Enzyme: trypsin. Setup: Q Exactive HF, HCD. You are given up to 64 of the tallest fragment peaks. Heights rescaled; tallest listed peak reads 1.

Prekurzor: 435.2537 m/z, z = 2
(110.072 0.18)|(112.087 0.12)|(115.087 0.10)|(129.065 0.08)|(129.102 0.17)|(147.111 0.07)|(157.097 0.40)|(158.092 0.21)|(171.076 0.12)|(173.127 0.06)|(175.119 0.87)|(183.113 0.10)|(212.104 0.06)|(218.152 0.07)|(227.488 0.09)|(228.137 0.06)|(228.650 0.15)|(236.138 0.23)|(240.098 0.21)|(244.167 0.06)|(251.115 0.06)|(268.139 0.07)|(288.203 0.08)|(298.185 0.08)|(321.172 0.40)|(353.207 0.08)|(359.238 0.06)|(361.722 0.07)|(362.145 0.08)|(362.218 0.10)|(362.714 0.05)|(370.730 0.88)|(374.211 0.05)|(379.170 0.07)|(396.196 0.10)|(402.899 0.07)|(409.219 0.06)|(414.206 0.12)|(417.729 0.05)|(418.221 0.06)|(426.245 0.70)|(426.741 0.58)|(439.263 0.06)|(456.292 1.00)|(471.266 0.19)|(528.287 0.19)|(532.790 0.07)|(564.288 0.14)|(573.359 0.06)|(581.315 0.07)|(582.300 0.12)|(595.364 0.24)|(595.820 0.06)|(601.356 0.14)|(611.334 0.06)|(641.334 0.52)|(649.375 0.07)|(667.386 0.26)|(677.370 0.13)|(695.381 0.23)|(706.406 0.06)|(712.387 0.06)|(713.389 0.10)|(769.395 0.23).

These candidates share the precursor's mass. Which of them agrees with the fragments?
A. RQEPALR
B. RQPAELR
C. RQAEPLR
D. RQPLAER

A.

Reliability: good, 95%
Labelled peaks:
112.087  immonium R-NH3
158.092  y(1)-NH3+
175.119  y(1)+
228.650  y(4)++
268.139  b(2)-NH3+
288.203  y(2)+
359.238  y(3)+
396.196  b(3)-H2O+
414.206  b(3)+
426.245  precursor-H2O++
426.741  precursor-NH3++
439.263  y(4)-NH3+
456.292  y(4)+
564.288  b(5)-H2O+
582.300  b(5)+
667.386  a(6)+
677.370  b(6)-H2O+
695.381  b(6)+
713.389  y(6)+